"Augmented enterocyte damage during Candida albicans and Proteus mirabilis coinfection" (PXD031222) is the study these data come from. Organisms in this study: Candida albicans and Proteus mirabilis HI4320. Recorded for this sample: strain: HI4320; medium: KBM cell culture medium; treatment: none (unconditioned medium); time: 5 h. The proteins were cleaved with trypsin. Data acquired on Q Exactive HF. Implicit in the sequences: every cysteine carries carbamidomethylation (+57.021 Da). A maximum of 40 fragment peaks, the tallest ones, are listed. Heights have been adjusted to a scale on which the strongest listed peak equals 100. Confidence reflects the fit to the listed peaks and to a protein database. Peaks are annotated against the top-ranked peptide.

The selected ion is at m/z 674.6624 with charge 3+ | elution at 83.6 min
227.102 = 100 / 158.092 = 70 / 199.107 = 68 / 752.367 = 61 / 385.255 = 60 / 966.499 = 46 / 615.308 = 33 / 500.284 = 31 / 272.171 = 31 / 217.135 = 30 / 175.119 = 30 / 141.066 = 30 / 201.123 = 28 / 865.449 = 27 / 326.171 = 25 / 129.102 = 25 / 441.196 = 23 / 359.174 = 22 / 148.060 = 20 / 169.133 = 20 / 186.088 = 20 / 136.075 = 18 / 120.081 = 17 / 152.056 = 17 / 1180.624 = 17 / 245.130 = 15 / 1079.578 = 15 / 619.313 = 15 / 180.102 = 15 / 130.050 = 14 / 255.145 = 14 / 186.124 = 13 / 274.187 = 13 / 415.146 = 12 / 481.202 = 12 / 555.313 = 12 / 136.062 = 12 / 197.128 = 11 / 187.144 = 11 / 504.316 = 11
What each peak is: 175.119 y1 +R; 272.171 y2 +P; 385.255 y3 +L; 500.284 y4 +D; 615.308 y5 +D; 752.367 y6 +H; 865.449 y7 +L; 966.499 y8 +T; 1079.578 y9 +L; 1180.624 y10 +T; 186.088 b2 +NA; 158.092 a2; 255.145 a3; 199.107 PE-CO internal; 227.102 PE internal; 326.171 PEV internal; 441.196 PEVD internal; 481.202 LHDD internal
Putative peptide: NAPEVDSETLTLHDDLPR (99%)
Mods: none
Calculated monoisotopic mass: 2020.9702 Da
Error: -2.4 ppm
Explained intensity: 64%
Protein: Exoribonuclease 2 (rnb, B4EW02)
Residues: 175-192
Taxon: Proteus mirabilis
Neutral mass: 2020.965 Da
Order not shown by the fragments: N1-A2, P3-E8